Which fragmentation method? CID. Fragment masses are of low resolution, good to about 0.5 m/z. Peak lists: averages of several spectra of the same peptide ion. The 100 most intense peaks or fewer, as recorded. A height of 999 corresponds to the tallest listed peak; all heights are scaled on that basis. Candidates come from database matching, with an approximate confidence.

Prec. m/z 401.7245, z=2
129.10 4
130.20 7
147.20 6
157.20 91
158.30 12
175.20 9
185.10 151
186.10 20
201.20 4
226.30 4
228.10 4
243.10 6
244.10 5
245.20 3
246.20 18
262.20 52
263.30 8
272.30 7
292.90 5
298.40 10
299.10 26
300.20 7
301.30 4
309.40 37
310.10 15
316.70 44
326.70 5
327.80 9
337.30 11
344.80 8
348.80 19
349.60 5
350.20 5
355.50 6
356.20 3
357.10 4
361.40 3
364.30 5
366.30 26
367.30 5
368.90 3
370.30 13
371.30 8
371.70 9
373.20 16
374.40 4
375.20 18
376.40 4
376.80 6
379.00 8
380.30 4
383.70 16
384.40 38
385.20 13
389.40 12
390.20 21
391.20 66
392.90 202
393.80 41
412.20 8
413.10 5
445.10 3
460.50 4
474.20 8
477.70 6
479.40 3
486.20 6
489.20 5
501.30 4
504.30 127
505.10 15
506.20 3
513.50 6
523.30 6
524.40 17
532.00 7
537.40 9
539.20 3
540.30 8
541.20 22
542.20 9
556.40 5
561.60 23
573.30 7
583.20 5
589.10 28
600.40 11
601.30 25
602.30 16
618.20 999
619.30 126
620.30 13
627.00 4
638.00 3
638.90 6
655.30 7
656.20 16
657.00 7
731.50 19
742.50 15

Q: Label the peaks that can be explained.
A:
- 262.20: y(2) +SR
- 391.20: y(3) +E
- 504.30: y(4) +I
- 618.20: y(5) +N
- 366.30: y(6)(2+) +L
- 185.10: b(2) +AL
- 299.10: b(3) +N
- 541.20: b(5) +IE
- 601.30: y(5)-NH3
- 157.20: a(2)
- 384.40: a(4)
- 392.90: parent-H2O(2+)
- 505.10: y(4) isotope
- 542.20: b(5) isotope
- 619.30: y(5) isotope

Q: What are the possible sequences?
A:
* ALNIESR [99%]

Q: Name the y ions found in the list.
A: y2, y3, y4, y5 and y6.